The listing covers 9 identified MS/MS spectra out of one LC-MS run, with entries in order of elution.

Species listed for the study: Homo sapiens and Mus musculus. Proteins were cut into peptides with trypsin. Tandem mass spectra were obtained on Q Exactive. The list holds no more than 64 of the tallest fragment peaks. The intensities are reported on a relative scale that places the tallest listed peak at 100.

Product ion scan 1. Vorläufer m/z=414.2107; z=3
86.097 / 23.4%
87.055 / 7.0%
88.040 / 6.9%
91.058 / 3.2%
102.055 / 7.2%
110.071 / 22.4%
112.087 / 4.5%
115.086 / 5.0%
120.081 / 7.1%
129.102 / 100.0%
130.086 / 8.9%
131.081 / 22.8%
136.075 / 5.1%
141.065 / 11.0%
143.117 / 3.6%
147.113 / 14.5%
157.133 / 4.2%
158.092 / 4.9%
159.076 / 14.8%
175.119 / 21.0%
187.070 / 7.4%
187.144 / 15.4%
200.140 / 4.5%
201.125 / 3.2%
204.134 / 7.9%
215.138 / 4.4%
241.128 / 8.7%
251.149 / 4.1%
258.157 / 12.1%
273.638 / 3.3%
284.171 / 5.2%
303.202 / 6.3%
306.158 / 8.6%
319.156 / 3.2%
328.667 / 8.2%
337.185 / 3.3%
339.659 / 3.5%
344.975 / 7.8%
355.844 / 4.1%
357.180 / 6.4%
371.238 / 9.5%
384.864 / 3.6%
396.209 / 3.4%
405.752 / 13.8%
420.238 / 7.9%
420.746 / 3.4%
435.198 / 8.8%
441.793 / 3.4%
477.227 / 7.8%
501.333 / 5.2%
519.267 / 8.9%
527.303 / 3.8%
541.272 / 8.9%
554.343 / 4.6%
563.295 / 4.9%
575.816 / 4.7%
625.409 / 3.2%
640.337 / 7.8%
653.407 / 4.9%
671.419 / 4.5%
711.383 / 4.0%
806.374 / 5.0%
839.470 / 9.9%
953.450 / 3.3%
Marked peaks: {"y1+ +R": 175.119, "y2+ +M": 306.158, "y3+ +E": 435.198, "y4+ +K": 563.295, "y6+ +NE": 806.374, "y7+ +F": 953.450, "y7++": 477.227, "y8++ +K": 541.272, "y9+++ +A": 384.864, "b2+ +SA": 159.076, "y1-NH3+": 158.092, "y4-NH3++": 273.638, "b2-H2O+": 141.065, "a2+": 131.081, "immonium N": 87.055, "immonium E": 102.055, "immonium R-NH3": 112.087, "immonium F": 120.081}
Match: SAKFNEKEMR with an M+1 precursor
Est. probability: 0.99

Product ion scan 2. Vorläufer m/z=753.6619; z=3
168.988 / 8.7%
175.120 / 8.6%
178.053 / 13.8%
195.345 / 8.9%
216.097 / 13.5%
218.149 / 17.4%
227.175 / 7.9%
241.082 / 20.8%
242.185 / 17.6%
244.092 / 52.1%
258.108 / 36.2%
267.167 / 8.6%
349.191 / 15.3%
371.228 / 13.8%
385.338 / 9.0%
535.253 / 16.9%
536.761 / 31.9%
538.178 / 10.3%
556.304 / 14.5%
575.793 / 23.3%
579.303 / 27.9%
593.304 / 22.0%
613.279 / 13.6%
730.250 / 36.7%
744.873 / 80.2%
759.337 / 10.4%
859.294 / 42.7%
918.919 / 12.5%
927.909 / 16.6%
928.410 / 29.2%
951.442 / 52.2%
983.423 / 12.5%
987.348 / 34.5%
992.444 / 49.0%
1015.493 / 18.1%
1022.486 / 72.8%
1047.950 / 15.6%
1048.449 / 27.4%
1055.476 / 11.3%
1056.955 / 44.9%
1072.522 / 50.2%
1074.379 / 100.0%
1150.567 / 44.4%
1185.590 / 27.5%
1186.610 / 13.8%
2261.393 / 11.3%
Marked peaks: {"y6+": 730.250, "y7+ +E": 859.294, "y8+ +Q": 987.348, "y9+ +S": 1074.379, "b2+ +KL": 242.185, "b3+ +E": 371.228, "b8+": 1015.493, "b9+ +G": 1072.522, "b9++": 536.761, "b10+ +I": 1185.590, "b10++": 593.304, "b16++": 927.909, "b17++ +E": 992.444, "b18++ +E": 1056.955, "y2-H2O+": 258.108, "y4-H2O+": 538.178, "b9-NH3+": 1055.476, "b16-H2O++": 918.919, "b17-H2O++": 983.423, "b18-H2O++": 1047.950, "b18-NH3++": 1048.449, "int. SQ": 216.097, "b16++ isotope": 928.410}
Match: KLEKEEEEGISQESSEEEQ with a sodium ion in place of a proton (+21.982 Da) (unlocalised)
Est. probability: 0.90

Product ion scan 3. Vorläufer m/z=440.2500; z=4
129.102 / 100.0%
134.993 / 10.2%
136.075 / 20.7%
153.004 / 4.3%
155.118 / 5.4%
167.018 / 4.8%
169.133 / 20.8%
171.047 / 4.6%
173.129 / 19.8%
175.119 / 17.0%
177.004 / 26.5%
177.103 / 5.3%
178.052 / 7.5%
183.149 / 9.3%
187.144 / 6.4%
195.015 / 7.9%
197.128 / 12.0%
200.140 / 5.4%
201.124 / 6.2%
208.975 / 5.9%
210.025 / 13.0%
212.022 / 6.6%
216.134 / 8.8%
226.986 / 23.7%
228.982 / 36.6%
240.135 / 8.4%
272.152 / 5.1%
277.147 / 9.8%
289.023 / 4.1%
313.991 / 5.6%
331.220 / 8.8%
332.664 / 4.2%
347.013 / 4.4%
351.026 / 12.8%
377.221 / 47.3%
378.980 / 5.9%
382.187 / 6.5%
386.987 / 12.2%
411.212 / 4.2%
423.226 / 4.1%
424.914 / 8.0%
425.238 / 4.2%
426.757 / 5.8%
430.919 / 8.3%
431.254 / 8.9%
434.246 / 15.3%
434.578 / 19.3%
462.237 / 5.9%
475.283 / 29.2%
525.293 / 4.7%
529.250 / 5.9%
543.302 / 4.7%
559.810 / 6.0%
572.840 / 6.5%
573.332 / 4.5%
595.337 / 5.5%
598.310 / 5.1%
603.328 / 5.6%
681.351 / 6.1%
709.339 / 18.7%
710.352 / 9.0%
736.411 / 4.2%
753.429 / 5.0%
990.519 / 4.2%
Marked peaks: {"y1+ +R": 175.119, "y2+ +R": 331.220, "y4+ +PD": 543.302, "y4++": 272.152, "y6+ +PL": 753.429, "y6++": 377.221, "y7++ +V": 426.757, "y8++ +P": 475.283, "b6+": 709.339, "y4-H2O+": 525.293, "y6-NH3+": 736.411, "a6+": 681.351, "int. PLPD": 423.226, "immonium Y": 136.075}
Match: GGRFYQVPVPLPDRR with an M+1 precursor
Est. probability: 0.90

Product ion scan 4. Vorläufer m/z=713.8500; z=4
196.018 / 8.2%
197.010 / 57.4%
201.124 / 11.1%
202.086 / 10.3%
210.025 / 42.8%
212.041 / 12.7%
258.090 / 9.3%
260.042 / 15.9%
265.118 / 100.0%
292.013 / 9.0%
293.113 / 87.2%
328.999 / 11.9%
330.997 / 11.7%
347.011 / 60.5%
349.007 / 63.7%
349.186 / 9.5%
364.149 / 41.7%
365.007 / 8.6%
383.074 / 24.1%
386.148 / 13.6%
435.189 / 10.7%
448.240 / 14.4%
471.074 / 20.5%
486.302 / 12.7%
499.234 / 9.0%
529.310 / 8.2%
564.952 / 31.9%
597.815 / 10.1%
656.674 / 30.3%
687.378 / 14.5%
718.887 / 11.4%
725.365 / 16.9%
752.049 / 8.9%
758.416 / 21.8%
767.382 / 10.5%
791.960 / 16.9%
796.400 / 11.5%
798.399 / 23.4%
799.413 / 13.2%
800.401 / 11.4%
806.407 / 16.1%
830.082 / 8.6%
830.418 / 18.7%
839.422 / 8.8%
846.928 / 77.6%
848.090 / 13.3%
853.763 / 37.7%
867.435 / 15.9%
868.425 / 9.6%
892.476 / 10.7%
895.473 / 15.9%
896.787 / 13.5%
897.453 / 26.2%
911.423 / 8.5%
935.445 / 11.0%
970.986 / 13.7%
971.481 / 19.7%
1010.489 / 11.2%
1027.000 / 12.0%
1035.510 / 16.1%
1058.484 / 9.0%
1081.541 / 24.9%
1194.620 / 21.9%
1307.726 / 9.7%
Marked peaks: {"y4+": 486.302, "y6+ +NS": 687.378, "y7+ +A": 758.416, "y8+ +H": 895.473, "y8++": 448.240, "y9+ +D": 1010.489, "y10+ +A": 1081.541, "y11+ +L": 1194.620, "y11++": 597.815, "y14++ +C[Carbamidomethyl]QL": 798.399, "y15++ +P": 846.928, "y15+++": 564.952, "y16++ +T": 897.453, "y17++ +F": 970.986, "y20+++ +GKQ": 752.049, "y21+++ +Y": 806.407, "y22+++ +A": 830.082, "y23+++ +A": 853.763, "y24+++ +E": 896.787, "b2+ +YE": 293.113, "b3+ +A": 364.149, "b4+ +A": 435.189, "b8+": 911.423, "b9+ +F": 1058.484, "a2+": 265.118, "int. PC[Carbamidomethyl]": 258.090, "int. YGK": 349.186, "int. PC[Carbamidomethyl]Q": 386.148, "int. PC[Carbamidomethyl]QL": 499.234, "y22+++ isotope": 830.418, "y17++ isotope": 971.481}
Match: YEAAYGKQFTPC[Carbamidomethyl]QLLADHANSPNKK with an M+1 precursor
Est. probability: 0.98

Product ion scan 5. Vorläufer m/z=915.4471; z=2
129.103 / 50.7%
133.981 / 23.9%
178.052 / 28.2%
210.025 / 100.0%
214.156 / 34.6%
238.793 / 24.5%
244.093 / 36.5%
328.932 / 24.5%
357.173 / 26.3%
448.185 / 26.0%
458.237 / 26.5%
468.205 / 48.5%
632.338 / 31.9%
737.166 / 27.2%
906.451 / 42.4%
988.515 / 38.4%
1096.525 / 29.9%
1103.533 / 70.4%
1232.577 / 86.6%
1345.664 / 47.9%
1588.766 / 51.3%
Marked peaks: {"y5+": 632.338, "y9+": 988.515, "y10+ +N[Deamidated]": 1103.533, "y11+ +E": 1232.577, "y12+ +L": 1345.664, "y14+ +NE": 1588.766, "b4-NH3+": 468.205, "a2+": 214.156, "precursor-H2O++": 906.451, "int. NE": 244.093}
Match: QINELEN[Deamidated]GGEILNETR
Est. probability: 0.90

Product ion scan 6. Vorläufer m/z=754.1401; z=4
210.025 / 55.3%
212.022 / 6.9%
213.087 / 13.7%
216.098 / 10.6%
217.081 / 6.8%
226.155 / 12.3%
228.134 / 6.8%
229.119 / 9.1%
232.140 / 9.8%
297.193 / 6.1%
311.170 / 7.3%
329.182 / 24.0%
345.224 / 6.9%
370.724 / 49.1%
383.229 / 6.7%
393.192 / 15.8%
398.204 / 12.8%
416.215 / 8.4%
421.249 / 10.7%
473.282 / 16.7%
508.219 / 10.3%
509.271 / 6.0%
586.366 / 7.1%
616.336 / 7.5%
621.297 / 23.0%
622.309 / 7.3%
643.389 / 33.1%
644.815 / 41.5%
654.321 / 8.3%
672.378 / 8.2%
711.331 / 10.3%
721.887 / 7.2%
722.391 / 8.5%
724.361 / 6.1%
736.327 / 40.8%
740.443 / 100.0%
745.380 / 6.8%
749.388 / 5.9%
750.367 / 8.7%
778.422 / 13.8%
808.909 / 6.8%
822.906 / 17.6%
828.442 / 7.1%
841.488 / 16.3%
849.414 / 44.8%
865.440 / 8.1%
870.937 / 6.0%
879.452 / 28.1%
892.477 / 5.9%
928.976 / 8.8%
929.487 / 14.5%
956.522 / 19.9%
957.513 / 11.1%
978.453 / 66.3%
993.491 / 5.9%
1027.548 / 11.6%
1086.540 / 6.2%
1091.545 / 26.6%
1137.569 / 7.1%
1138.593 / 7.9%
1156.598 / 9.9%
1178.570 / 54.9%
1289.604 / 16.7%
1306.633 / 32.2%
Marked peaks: {"y2+ +GR": 232.140, "y3+ +I": 345.224, "y4+ +Q": 473.282, "y5+ +I": 586.366, "y6+ +G": 643.389, "y7+ +P": 740.443, "y7++": 370.724, "y8+ +T": 841.488, "y8++": 421.249, "y9+ +D": 956.522, "y10+ +A": 1027.548, "y11+ +E": 1156.598, "b7+": 711.331, "b12+++": 398.204, "b16++": 822.906, "b17++ +I": 879.452, "b18++ +V": 928.976, "b19++ +E": 993.491, "b21++ +AD": 1086.540, "y11-H2O+": 1138.593, "y15-NH3++": 778.422, "y16-H2O++": 828.442, "b17-NH3++": 870.937, "precursor-H2O++++": 749.388, "int. PKA": 297.193, "int. PDPKA": 509.271}
Match: SDPDPKAPANKAFTGFIVEADTPGIQIGR with an M+1 precursor
Est. probability: 0.99

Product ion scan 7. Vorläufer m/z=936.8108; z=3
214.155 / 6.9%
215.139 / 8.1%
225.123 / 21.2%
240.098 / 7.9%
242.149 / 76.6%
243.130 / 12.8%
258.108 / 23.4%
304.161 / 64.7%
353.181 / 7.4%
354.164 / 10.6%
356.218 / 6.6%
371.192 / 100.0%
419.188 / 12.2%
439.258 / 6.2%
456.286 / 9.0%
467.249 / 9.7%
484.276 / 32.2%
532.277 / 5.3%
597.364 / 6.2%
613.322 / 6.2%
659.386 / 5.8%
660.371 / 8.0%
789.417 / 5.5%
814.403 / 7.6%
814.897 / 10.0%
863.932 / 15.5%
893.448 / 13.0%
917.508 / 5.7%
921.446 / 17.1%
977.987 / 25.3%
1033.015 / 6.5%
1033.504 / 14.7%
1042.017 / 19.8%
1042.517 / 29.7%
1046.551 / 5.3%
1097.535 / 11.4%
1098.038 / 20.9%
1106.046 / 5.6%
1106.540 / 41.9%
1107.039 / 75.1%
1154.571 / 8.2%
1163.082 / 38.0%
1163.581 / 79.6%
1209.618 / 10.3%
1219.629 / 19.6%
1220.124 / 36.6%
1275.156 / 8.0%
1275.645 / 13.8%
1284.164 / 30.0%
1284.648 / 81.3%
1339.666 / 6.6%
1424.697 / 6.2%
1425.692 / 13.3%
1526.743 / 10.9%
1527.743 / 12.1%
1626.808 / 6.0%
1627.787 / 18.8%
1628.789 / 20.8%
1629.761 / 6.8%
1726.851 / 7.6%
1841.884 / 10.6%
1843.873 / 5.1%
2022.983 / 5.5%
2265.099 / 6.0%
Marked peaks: {"y2+ +ER": 304.161, "y3+ +N[Deamidated]": 419.188, "y4+ +L": 532.277, "y5+ +K": 660.371, "y6+ +E": 789.417, "y7+ +K": 917.508, "y8+ +E": 1046.551, "y9+ +Y": 1209.618, "y11+ +SE": 1425.692, "y12+ +T": 1526.743, "y13+ +T": 1627.787, "y13++": 814.403, "y14+ +V": 1726.851, "y14++": 863.932, "y15+ +D": 1841.884, "y15++": 921.446, "y16++ +L": 977.987, "y17++ +Q": 1042.017, "y18++ +E": 1106.540, "y19++ +I": 1163.082, "y20++ +I": 1219.629, "b2+ +IQ": 242.149, "b3+ +E": 371.192, "b4+ +I": 484.276, "b5+ +I": 597.364, "y17-H2O++": 1033.015, "y17-NH3++": 1033.504, "y18-H2O++": 1097.535, "y19-NH3++": 1154.571, "y22-NH3++": 1339.666, "b2-NH3+": 225.123, "b3-H2O+": 353.181, "b3-NH3+": 354.164, "b4-NH3+": 467.249, "a2+": 214.155, "a4+": 456.286, "int. QE-H2O": 240.098, "int. QE": 258.108, "int. EII": 356.218, "y13++ isotope": 814.897, "y17++ isotope": 1042.517, "y18-H2O++ isotope": 1098.038, "y18++ isotope": 1107.039, "y19++ isotope": 1163.581, "y20++ isotope": 1220.124, "y12+ isotope": 1527.743, "y13+ isotope": 1628.789}
Match: IQEIIEQLDVTTSEYEKEKLN[Deamidated]ER
Est. probability: 0.99

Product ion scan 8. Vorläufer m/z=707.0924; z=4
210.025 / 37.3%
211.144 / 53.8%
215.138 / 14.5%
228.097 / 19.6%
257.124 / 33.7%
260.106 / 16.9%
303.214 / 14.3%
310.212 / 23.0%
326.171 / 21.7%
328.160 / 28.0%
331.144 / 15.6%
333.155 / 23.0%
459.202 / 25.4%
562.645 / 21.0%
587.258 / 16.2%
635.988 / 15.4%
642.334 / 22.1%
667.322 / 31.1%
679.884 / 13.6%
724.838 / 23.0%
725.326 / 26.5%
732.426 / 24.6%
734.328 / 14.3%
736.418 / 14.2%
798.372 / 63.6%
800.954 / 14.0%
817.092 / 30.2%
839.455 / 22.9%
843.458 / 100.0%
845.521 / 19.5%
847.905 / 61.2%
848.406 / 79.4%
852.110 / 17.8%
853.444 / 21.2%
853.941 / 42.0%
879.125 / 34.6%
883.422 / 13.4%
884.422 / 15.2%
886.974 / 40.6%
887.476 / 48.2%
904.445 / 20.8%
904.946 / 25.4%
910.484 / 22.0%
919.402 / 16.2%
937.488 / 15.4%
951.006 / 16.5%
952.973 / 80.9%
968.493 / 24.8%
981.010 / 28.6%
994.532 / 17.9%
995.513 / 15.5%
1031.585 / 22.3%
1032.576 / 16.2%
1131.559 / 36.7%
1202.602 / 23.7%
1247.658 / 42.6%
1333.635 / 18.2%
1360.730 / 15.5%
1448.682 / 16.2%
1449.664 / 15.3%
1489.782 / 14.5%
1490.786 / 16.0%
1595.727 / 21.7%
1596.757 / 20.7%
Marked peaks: {"y2+ +RK": 303.214, "y6+": 839.455, "y7+ +E": 968.493, "y8+ +Y": 1131.559, "y9+ +A": 1202.602, "y10+ +M": 1333.635, "y10++": 667.322, "y11++ +D": 724.838, "y12+ +F": 1595.727, "y12++": 798.372, "y13++ +V": 847.905, "y14++ +L": 904.445, "y15++ +P": 952.973, "b3+ +GAQ": 257.124, "b4+ +A": 328.160, "b5+ +M": 459.202, "b6+ +Q": 587.258, "b7+ +F": 734.328, "b9+ +GQ": 919.402, "int. PLV": 310.212, "int. QAM": 331.144, "int. QFG": 333.155, "y13++ isotope": 848.406, "y14++ isotope": 904.946}
Match: GAQAMQFGQPLVFDMAYENYMKRK with an M+2 precursor
Est. probability: 0.99

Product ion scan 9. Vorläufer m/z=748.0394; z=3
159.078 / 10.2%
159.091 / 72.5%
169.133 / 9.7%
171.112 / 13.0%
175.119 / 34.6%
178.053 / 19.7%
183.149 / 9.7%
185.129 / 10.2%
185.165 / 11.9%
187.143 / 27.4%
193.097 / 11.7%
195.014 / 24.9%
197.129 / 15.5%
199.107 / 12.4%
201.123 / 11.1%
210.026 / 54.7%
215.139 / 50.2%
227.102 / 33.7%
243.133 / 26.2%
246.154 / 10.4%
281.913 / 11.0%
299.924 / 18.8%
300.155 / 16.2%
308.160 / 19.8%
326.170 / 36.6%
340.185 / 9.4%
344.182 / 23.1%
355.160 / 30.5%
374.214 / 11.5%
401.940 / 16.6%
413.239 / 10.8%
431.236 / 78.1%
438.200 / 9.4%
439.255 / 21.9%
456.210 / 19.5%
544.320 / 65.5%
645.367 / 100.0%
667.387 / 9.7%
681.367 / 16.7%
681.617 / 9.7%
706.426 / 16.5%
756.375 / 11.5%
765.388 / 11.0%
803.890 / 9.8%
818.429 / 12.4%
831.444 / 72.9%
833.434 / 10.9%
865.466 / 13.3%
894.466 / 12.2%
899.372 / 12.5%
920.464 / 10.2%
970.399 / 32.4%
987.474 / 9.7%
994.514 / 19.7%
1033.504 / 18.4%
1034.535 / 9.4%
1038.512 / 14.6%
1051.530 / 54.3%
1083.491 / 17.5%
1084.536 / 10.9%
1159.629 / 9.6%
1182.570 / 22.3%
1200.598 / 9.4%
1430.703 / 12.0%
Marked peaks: {"y1+ +R": 175.119, "y2+ +A": 246.154, "y3+ +Q": 374.214, "y4+ +G": 431.236, "y5+ +I": 544.320, "y6+ +T": 645.367, "y7+ +W": 831.444, "y8+ +Y": 994.514, "y9+ +G": 1051.530, "y10+ +M": 1182.570, "b2+ +EL": 243.133, "b3+ +T": 344.182, "b3-H2O+": 326.170, "b4-H2O+": 439.255, "a2+": 215.139, "int. IG": 171.112, "int. PE-CO": 199.107, "int. PE": 227.102, "int. LPE": 340.185, "int. PEQ": 355.160, "int. PEQT": 456.210, "immonium W": 159.091}
Match: ELTLPEQTFMGYWTIGQAR with an M+1 precursor
Est. probability: 0.99